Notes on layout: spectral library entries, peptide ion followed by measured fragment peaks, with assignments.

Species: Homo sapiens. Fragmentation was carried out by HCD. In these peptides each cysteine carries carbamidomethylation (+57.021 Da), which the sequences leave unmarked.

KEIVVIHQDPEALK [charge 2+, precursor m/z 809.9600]
117.058 Th / 4
120.081 Th / 27
120.458 Th / 5
122.739 Th / 4
127.087 Th / 7
129.102 Th / 62 "y1-H2O"
130.051 Th / 4
130.087 Th / 14 "y1-NH3"
136.076 Th / 30
138.055 Th / 9
147.113 Th / 48 "y1"
154.311 Th / 5
155.081 Th / 5
155.118 Th / 5
158.093 Th / 6
169.098 Th / 7
169.134 Th / 6
171.738 Th / 5
174.870 Th / 4
175.119 Th / 39
183.150 Th / 9
185.166 Th / 8
193.108 Th / 6
200.140 Th / 7
215.139 Th / 9
216.746 Th / 6
217.081 Th / 7
218.150 Th / 9
227.103 Th / 11
228.134 Th / 6
231.121 Th / 5
233.165 Th / 13
240.135 Th / 26 "b2-H2O"
242.150 Th / 6
244.093 Th / 8
258.145 Th / 27 "b2"
260.197 Th / 12 "y2"
261.159 Th / 9
269.107 Th / 10
283.144 Th / 12
283.686 Th / 6
288.203 Th / 8
297.191 Th / 8
298.139 Th / 23 "internal PEA"
307.108 Th / 13
311.138 Th / 36
311.169 Th / 7
312.228 Th / 10 "internal IVV"
315.203 Th / 88
331.234 Th / 13 "y3"
332.196 Th / 8
337.151 Th / 7
353.218 Th / 15 "b3-H2O"
357.215 Th / 10
366.127 Th / 10
366.179 Th / 8
371.229 Th / 12 "b3"
381.153 Th / 13 "internal HQD"
383.228 Th / 8
386.242 Th / 15
387.096 Th / 9
411.221 Th / 8 "internal PEAL"
421.256 Th / 7
424.221 Th / 23
470.301 Th / 13 "b4"
482.198 Th / 10
541.376 Th / 7
557.330 Th / 100 "y5"
569.367 Th / 30 "b5"
608.974 Th / 7
672.350 Th / 11 "y6"
680.364 Th / 11 "b12^2+"
791.386 Th / 13
800.422 Th / 9 "y7"
818.439 Th / 9
822.451 Th / 38
879.469 Th / 42
901.416 Th / 10
937.471 Th / 57 "y8"
950.521 Th / 8
952.508 Th / 12
985.456 Th / 9
1037.554 Th / 10
1050.554 Th / 39 "y9"
1062.603 Th / 27 "b9"
1091.547 Th / 9
1094.559 Th / 34
1105.449 Th / 9
1149.632 Th / 11 "y10"
1165.600 Th / 27
1237.560 Th / 44
1247.560 Th / 8
1247.860 Th / 8
How sure: high

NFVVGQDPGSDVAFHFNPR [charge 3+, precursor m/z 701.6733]
155.082 Th / 7 "internal PG"
159.092 Th / 12
169.061 Th / 4
169.097 Th / 5
170.061 Th / 3
171.113 Th / 3 "internal VA"
171.149 Th / 10 "internal VV-CO"
172.076 Th / 5
175.087 Th / 11
175.119 Th / 14 "y1"
183.113 Th / 5
186.087 Th / 9 "internal GQ"
187.087 Th / 13
199.144 Th / 7 "internal VV"
200.139 Th / 6
201.123 Th / 3
213.086 Th / 3 "internal DP"
214.119 Th / 5
217.098 Th / 17
219.149 Th / 4
227.066 Th / 5
228.135 Th / 4
234.124 Th / 93 "a2"
242.114 Th / 6 "internal PGS"
244.092 Th / 7 "internal QD"
244.166 Th / 3
254.150 Th / 4
255.146 Th / 7 "y2-NH3"
256.146 Th / 4
262.119 Th / 69 "b2"
272.174 Th / 46 "y2"
284.088 Th / 12
285.160 Th / 4
300.171 Th / 21
301.115 Th / 16 "internal GQD"
301.170 Th / 3
302.150 Th / 19
303.182 Th / 4
311.136 Th / 4
316.166 Th / 4
333.192 Th / 3 "a3"
339.131 Th / 9
343.177 Th / 13 "b3-H2O"
344.160 Th / 12 "b3-NH3"
357.140 Th / 32 "internal DPGS"
361.187 Th / 82 "b3"
369.186 Th / 5 "y3-NH3"
386.215 Th / 17 "y3"
400.183 Th / 12 "internal VGQD"
414.272 Th / 12
428.216 Th / 6
450.247 Th / 7
456.209 Th / 9 "internal PGSDV"
460.258 Th / 3 "b4"
472.164 Th / 4
494.262 Th / 3 "y8^2+"
499.252 Th / 5
527.245 Th / 7 "internal PGSDVA"
533.284 Th / 32 "y4"
542.367 Th / 4
571.230 Th / 4
595.286 Th / 5 "y10^2+"
610.276 Th / 14
623.802 Th / 8 "y11^2+"
646.322 Th / 5
663.324 Th / 7 "y12-H2O^2+"
670.342 Th / 56 "y5"
672.329 Th / 100 "y12^2+"
674.310 Th / 5
686.344 Th / 5
688.405 Th / 5
729.841 Th / 9 "y13^2+"
756.321 Th / 5
756.490 Th / 3
757.344 Th / 14
785.360 Th / 3 "y14-NH3^2+"
811.376 Th / 7
817.412 Th / 42 "y6"
822.384 Th / 10 "y15^2+"
827.361 Th / 4
861.455 Th / 6
871.391 Th / 20
871.919 Th / 8 "y16^2+"
888.449 Th / 56 "y7"
958.436 Th / 4
985.600 Th / 5
987.519 Th / 30 "y8"
1011.449 Th / 3
1031.422 Th / 33
1072.479 Th / 6
1085.426 Th / 4
1102.454 Th / 82
1162.575 Th / 7
1189.576 Th / 12 "y10"
1205.689 Th / 7
1246.596 Th / 18 "y11"
1288.524 Th / 3
1343.650 Th / 61 "y12"
1375.797 Th / 5
1458.682 Th / 8 "y13"
How sure: high